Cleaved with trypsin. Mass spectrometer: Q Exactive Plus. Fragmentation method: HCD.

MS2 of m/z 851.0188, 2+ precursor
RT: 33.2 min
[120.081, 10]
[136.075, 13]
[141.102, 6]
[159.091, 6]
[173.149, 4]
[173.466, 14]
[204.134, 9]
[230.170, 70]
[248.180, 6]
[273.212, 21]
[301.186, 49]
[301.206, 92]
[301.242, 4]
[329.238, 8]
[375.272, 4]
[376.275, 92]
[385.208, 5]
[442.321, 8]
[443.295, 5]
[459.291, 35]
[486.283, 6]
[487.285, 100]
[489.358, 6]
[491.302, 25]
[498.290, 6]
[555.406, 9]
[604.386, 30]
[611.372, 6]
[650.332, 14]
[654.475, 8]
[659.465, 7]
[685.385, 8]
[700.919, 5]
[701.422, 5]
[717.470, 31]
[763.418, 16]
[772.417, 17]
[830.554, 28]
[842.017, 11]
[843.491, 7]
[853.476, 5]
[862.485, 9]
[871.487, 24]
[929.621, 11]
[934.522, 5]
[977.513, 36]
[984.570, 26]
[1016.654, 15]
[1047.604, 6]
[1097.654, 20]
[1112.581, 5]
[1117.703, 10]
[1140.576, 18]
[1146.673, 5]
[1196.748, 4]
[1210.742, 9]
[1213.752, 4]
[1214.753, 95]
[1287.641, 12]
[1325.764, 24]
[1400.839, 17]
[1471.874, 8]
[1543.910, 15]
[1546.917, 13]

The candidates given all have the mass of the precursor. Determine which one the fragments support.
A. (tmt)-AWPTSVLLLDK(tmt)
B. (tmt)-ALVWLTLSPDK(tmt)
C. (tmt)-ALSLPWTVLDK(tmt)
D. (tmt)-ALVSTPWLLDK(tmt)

Pick A, (tmt)-AWPTSVLLLDK(tmt). Per candidate, the matched b and y ions number 20 for A, 7 for B, 9 for C and 11 for D.

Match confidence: high, 99%
Peaks accounted for: y1+ 376.275; y2+ 491.302; y3+ 604.386; y4+ 717.470; y5+ 830.554; y6+ 929.621; y7+ 1016.654; y8+ 1117.703; y9+ 1214.753; y10+ 1400.839; y10++ 700.919; b1+ 301.206; b2+ 487.285; b4+ 685.385; b5+ 772.417; b6+ 871.487; b7+ 984.570; b8+ 1097.654; b9+ 1210.742; b10+ 1325.764; y9-H2O+ 1196.748; b6-H2O+ 853.476; a1+ 273.212; a2+ 459.291; a6+ 843.491; parent-H2O++ 842.017; int PTSV 385.208; int PTSVL 498.290; int PTSVLL 611.372; imm. W 159.091; cleaved tag 230.170; y10++ isotope 701.422